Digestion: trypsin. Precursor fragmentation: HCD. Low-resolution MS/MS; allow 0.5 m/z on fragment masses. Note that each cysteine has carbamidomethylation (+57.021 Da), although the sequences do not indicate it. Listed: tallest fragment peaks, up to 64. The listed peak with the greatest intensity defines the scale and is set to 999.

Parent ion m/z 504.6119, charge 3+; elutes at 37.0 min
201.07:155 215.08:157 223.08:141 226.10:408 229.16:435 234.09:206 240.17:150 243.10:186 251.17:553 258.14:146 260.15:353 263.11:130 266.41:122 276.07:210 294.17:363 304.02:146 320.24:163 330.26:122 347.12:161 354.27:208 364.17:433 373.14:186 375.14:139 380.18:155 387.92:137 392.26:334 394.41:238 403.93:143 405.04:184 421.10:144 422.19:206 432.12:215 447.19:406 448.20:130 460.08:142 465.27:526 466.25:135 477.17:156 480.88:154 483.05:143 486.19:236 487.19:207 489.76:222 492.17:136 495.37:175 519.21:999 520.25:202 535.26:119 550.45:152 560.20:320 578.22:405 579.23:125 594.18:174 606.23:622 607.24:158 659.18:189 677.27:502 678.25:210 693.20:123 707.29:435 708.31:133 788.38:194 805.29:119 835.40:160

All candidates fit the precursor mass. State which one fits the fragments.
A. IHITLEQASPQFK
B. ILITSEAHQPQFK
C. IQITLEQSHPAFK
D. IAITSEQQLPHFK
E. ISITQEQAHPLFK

Choose A, IHITLEQASPQFK. The counts of b and y ions that match are 15 for A, 5 for B, 2 for C, 2 for D and 3 for E.

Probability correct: 0.99
Fragment matches: 223.08 = a2; 251.17 = b2; 260.15 = y4^2; 276.07 = y2-18; 294.17 = y2; 354.27 = b6^2; 364.17 = b3; 422.19 = y3; 447.19 = b4-18; 448.20 = b4-18+i; 465.27 = b4; 466.25 = b4+i; 519.21 = y4; 520.25 = y4+i; 578.22 = b5; 579.23 = b5+i; 606.23 = y5; 607.24 = y5+i; 677.27 = y6; 678.25 = y6+i; 707.29 = b6; 708.31 = b6+i; 805.29 = y7; 835.40 = b7